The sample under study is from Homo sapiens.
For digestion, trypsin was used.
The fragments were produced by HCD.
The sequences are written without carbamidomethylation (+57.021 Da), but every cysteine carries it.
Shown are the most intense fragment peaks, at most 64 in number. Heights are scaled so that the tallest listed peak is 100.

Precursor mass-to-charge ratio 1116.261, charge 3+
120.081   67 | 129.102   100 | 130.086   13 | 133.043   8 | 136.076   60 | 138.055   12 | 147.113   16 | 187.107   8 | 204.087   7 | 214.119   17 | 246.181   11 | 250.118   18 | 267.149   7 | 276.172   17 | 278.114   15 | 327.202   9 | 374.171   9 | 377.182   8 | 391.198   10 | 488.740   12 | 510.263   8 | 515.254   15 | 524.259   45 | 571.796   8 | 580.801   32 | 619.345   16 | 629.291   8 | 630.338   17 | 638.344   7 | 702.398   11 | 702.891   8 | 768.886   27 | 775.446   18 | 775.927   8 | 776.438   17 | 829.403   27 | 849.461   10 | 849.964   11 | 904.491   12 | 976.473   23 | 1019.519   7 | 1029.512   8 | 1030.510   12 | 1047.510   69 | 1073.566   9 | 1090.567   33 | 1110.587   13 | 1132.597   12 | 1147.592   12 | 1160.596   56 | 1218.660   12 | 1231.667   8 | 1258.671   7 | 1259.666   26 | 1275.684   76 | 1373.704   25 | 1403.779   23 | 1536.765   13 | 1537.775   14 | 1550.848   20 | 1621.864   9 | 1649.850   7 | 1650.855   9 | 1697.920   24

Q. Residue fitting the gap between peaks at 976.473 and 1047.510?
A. Subtraction gives 71.037, which matches the residue mass of alanine (A) (71.037).

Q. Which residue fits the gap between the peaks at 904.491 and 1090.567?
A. The peaks are 186.076 apart, matching tryptophan (W) with residue mass 186.079.

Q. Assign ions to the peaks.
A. 147.11 y1, 246.18 y2, 619.35 y5, 775.45 y6, 904.49 y7, 1090.57 y8, 1218.66 y9, 1275.68 y10, 638.34 y10^2+, 1403.78 y11, 702.40 y11^2+, 1550.85 y12, 775.93 y12^2+, 1697.92 y13, 849.46 y13^2+, 629.29 b5, 829.40 b7, 976.47 b8, 488.74 b8^2+, 1047.51 b9, 524.26 b9^2+, 1160.60 b10, 580.80 b10^2+, 1259.67 b11, 630.34 b11^2+, 1373.70 b12, 1536.77 b13, 768.89 b13^2+, 1649.85 b14, 129.10 y1-H2O, 130.09 y1-NH3, 515.25 b9-H2O^2+, 571.80 b10-H2O^2+, 1019.52 a9, 1132.60 a10, 1231.67 a11, 1621.86 a14, 1110.59 parent-NH3^3+, 214.12 int VN, 250.12 int NY-CO, 276.17 int FK, 278.11 int NY, 327.20 int LVN, 374.17 int PFE, 377.18 int VNY, 391.20 int NYI, 120.08 F immonium, 136.08 Y immonium, 849.96 y13^2+ isotope, 1537.78 b13 isotope, 1650.86 b14 isotope

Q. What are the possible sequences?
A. ELDRDTVFALVNYIFFKGKWERPFEVK - confident, 99%

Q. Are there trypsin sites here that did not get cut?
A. The count is 3, after R4, K17 and K19.